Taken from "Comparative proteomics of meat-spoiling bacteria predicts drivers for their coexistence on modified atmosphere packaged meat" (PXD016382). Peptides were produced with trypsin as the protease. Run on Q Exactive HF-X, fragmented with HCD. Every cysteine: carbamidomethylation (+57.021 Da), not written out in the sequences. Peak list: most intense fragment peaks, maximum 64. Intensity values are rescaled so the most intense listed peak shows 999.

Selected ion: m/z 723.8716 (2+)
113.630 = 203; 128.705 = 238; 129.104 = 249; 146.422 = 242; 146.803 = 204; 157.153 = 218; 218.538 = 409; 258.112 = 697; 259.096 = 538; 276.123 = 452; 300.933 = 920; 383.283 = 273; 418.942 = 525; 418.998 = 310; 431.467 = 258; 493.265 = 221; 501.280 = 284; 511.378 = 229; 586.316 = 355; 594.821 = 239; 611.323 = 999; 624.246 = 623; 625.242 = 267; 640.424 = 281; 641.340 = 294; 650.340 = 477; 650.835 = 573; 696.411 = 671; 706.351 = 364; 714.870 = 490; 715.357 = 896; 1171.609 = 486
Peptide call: RIIKEESEGEQE (0.99)
Mods: none
Calculated monoisotopic mass: 1445.6998 Da
Mass error: +19.9 ppm
Backbone bonds with an ion: 5 of 11
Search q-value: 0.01
Species: Brochothrix thermosphacta
Explained peaks: [(715.357, "parent-NH3++"), (258.112, "y2-H2O+"), (259.096, "y2-NH3+"), (714.870, "parent-H2O++"), (1171.609, "b10+"), (650.340, "b11++"), (276.123, "y2+"), (586.316, "b10++"), (641.340, "b11-H2O++"), (640.424, "b5+"), (383.283, "b3+"), (511.378, "b4+")]